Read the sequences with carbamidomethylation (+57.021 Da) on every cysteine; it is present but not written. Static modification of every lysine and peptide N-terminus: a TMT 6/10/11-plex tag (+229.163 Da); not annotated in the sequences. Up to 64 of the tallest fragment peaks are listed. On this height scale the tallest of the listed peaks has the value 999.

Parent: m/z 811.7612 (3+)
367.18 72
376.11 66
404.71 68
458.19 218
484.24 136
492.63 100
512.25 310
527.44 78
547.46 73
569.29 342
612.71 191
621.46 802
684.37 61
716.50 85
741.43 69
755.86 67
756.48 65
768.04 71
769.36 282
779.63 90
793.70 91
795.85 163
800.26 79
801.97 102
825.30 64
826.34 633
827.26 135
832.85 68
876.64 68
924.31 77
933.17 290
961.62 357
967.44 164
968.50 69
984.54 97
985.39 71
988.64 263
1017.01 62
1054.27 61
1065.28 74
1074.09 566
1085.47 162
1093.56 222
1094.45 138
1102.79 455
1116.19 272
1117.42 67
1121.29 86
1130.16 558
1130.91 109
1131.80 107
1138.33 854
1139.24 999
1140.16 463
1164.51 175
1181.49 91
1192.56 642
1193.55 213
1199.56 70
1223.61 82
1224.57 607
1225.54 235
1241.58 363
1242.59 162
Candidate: GPQGP(ox)SGPP(ox)GVP(ox)GSP(ox)GLSRP(ox)GLR
Estimated confidence: 0.70
Alternatives: something unlisted (0.30)
Peak labels: 621.46 (y12++), 1192.56 (b11), 826.34 (b7), 1074.09 (y22++), 1130.16 (b22++), 1241.58 (y12), 961.62 (y20++), 569.29 (b4), 512.25 (b3), 933.17 (y19++), 769.36 (b6), 988.64 (b19++), 1093.56 (b10), 458.19 (y4), 1193.55 (b11 isotope), 967.44 (y9-NH3), 795.85 (y16-NH3++ or y16-H2O++), 1242.59 (y12 isotope), 1094.45 (b10 isotope), 484.24 (a3), 827.26 (b7 isotope), 984.54 (y9), 716.50 (b14-H2O++ or y22+++), 1223.61 (y12-H2O), 985.39 (y9 isotope), 968.50 (y9-NH3 isotope), 741.43 (a6), 832.85 (y17++), 876.64 (y18++), 755.86 (y15++), 684.37 (y6-NH3)

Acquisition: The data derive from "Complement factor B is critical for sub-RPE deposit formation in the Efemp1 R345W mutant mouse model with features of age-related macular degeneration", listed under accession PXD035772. Source species: Mus musculus. Cleaved with trypsin. Spectra were acquired by CID fragmentation; the instrument was Orbitrap Fusion Lumos. Fragment m/z values are accurate only to about 0.5.